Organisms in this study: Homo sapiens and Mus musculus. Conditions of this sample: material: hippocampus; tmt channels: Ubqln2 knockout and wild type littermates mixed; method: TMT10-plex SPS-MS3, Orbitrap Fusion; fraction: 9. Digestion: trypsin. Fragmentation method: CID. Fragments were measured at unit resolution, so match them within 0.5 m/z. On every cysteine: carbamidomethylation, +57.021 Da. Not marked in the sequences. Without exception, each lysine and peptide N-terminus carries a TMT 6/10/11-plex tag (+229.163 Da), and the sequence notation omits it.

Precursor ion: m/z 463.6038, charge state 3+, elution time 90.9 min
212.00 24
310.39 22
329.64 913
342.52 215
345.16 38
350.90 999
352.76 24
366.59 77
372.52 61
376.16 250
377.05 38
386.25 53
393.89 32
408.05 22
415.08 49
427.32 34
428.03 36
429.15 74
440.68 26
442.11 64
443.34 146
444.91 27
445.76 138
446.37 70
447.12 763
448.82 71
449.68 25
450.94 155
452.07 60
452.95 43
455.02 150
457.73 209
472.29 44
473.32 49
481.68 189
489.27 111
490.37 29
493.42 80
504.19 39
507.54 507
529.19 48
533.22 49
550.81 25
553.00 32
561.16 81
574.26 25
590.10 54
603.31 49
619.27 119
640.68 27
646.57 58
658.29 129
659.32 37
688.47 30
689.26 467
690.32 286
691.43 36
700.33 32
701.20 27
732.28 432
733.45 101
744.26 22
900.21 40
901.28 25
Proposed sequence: VCEAVPGAK
Confidence: moderate
Other candidates: VCEAPVGAK (very weak)
These differ by one swap of neighbours.
Neutral mass: 1387.790 Da
Interpreted peaks, taking the likeliest candidate:
350.90  y5(2+)
376.16  y1
377.05  y1+i
443.34  b6(2+)
447.12  y2
450.94  y7(2+)
457.73  parent-H2O(3+)
489.27  b2
490.37  b2+i
504.19  y3
507.54  b8(2+)
689.26  b4
700.33  y5